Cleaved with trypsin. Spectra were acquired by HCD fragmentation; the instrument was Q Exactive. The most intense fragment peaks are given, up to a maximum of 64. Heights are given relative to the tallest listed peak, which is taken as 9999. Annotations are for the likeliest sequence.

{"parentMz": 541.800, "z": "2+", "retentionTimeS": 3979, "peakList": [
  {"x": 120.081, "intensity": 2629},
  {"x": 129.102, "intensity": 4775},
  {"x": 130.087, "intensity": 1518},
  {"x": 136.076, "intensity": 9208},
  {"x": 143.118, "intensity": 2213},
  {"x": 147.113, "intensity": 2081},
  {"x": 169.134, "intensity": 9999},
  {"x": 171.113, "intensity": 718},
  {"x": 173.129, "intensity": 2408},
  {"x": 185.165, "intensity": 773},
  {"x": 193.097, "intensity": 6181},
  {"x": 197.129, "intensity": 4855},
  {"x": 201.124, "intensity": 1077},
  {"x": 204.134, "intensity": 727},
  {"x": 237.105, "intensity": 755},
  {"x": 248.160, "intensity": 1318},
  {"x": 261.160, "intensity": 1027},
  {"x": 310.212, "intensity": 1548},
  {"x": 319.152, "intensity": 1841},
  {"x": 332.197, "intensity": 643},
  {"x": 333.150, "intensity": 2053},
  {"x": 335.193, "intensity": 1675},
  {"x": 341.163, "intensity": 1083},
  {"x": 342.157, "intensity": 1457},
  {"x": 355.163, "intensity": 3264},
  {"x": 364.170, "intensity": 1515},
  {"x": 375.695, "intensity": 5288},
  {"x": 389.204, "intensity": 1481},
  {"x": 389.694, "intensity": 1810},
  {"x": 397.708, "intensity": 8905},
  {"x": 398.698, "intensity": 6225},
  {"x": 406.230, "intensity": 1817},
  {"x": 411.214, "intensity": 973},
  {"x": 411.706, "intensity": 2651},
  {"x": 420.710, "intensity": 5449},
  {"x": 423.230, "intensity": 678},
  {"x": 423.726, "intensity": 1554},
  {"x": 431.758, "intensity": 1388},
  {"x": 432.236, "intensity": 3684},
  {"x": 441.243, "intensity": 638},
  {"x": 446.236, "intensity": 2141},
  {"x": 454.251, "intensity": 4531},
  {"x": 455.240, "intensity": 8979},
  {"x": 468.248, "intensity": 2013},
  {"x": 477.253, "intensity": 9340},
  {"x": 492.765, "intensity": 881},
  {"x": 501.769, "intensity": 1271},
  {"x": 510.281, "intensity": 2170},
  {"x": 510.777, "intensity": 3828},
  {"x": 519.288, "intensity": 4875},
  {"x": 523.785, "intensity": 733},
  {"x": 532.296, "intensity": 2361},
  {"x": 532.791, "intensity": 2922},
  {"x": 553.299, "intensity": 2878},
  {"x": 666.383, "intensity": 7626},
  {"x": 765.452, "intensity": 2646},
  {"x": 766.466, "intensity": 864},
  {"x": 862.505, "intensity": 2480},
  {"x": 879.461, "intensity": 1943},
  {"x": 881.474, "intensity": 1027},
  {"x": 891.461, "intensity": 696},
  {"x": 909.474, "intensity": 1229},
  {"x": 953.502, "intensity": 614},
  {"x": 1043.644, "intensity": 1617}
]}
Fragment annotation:
Imm-F 120.081
y1-H2O 129.102
y1-NH3 130.087
Imm-Y 136.076
y1 147.113
a2 193.097
y2 248.160
int PVL 310.212
int LFA 332.197
y3 335.193
y4-NH3 389.204
y4 406.230
y8^2+ 431.758
precursor-H2O^2+ 532.791
y5 553.299
y6 666.383
y7 765.452
y8 862.505
Putative peptide: GYPVLFASTK
Confidence: high, 99%
Other possibilities: none
Mods: none
Elemental formula: C52H79N11O14
Calculated mass: 1081.5808 Da
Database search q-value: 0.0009
Neutral mass: 1081.585 Da